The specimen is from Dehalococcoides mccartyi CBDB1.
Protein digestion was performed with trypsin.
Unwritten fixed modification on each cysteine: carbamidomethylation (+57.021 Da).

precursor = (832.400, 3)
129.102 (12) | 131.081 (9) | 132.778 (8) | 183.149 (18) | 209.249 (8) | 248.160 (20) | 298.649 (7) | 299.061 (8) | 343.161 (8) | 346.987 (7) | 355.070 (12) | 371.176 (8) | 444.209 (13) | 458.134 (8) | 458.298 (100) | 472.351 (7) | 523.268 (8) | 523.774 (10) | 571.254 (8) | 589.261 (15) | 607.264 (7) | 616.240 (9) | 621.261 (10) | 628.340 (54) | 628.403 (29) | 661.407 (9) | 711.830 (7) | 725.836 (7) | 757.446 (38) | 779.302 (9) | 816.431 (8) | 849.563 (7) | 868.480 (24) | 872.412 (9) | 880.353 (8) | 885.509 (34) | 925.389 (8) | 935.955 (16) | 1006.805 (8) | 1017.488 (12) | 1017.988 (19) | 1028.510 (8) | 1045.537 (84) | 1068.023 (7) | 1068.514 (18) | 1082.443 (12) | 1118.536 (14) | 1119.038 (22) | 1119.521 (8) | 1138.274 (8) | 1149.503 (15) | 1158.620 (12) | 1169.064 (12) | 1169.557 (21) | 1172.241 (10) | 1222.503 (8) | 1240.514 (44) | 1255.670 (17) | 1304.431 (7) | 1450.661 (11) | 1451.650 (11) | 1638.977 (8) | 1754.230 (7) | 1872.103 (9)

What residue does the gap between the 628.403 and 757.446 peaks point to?
Peak-to-peak difference 129.043; matches glutamate (E), residue mass 129.043.

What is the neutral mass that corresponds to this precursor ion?
By the relation M = (m/z − 1.00728) × 3, M is 2494.178 Da.

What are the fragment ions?
129.102: y1-H2O, 131.081: a2, 248.160: y2, 343.161: b4-H2O, 371.176: int(CPL), 444.209: b5-H2O, 458.298: y4, 523.268: y9 2+, 523.774: y9 2+ iso1, 628.340: y11 2+, 628.403: y6, 725.836: b13 2+, 757.446: y7, 868.480: y8-NH3, 885.509: y8, 925.389: b16-H2O 2+, 935.955: y16 2+, 1017.488: y17 2+, 1017.988: y17 2+ iso1, 1028.510: y9-NH3, 1045.537: y9, 1068.023: y18 2+, 1118.536: y19 2+, 1119.038: y19 2+ iso1, 1158.620: y10, 1169.064: y20 2+, 1169.557: y20 2+ iso1, 1222.503: b11-H2O, 1240.514: b11, 1255.670: y11, 1450.661: b13

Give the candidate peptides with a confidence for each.
SATTTYKPDDCPLCQEGLPLTK [firm, 99%]

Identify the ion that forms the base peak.
Ion y4 is the peak at m/z 458.298: the last 4 residues (PLTK), charge 1+.

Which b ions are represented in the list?
b11 and b13.

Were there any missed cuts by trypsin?
None were missed.